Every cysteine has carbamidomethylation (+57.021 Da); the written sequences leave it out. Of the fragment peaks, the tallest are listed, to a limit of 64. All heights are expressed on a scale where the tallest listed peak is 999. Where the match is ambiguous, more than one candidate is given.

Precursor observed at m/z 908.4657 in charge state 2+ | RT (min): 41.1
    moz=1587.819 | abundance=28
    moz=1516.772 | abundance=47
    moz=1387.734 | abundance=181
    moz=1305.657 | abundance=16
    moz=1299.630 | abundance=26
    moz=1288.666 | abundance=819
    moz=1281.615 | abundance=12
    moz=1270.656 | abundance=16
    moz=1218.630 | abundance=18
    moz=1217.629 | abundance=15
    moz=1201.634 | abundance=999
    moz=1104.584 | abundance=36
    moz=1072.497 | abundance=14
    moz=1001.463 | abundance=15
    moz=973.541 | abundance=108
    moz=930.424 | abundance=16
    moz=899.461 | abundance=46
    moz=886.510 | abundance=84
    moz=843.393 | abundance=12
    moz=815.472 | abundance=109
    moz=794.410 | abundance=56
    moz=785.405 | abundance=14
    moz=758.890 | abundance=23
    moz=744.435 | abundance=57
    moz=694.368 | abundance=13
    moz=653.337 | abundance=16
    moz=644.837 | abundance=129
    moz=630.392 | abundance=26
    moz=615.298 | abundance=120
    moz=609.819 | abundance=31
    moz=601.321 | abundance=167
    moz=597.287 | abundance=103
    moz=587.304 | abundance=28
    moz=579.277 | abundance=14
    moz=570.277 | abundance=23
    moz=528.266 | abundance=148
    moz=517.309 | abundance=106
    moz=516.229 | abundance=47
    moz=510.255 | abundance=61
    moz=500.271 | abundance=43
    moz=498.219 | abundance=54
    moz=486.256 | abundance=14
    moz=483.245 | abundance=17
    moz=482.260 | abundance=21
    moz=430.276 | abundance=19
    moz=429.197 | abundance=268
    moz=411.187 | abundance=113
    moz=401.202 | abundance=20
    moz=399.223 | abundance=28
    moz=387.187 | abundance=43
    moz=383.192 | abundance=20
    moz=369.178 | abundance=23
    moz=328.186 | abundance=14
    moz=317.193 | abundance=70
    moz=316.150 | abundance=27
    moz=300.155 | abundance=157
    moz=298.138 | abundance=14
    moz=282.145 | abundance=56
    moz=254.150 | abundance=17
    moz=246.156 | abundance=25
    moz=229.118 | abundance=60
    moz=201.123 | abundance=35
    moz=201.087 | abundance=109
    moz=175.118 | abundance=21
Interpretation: EVAEVSPMSAANISIAAR
Estimated confidence: 99%
Elemental formula: C76H130N22O27S | Calculated mass: 1814.9196 Da | Precursor error: -1.5 ppm | Backbone bonds with an ion: 16 of 17 | Measured neutral mass: 1814.917 Da | Order taken from the database: E1-V2
Labelled peaks: y1 175.12; AE internal 201.09; a2 201.12; b2 229.12; y2 246.16; b3-H2O 282.15; EVS-H2O internal 298.14; b3 300.16; EVS internal 316.15; y3 317.19; AEVS internal 387.19; VAEV internal 399.22; a4 401.20; b4-H2O 411.19; b4 429.20; y4 430.28; a5 500.27; b5-H2O 510.26; y5 517.31; b5 528.27; a6 587.30; b6-H2O 597.29; y12++ 601.32; b6 615.30; y6 630.39; y13++ 644.84; y14++ 694.37; y7 744.44; y15++ 758.89; y16-H2O++ 785.41; y16++ 794.41; y8 815.47; b8 843.39; y9 886.51; p-H2O++ 899.46; b9 930.42; y10 973.54; b10 1001.46; b11 1072.50; y11 1104.58; y12 1201.63; y13-H2O 1270.66; b13-H2O 1281.62; y13 1288.67; b13 1299.63; y14 1387.73; y15 1516.77; y16 1587.82

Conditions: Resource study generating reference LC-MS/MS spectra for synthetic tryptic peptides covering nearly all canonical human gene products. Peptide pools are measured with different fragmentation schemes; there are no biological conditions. The sample: run type: standard. Fragment ions were generated by HCD. No biological sample was used; the peptides were synthesised.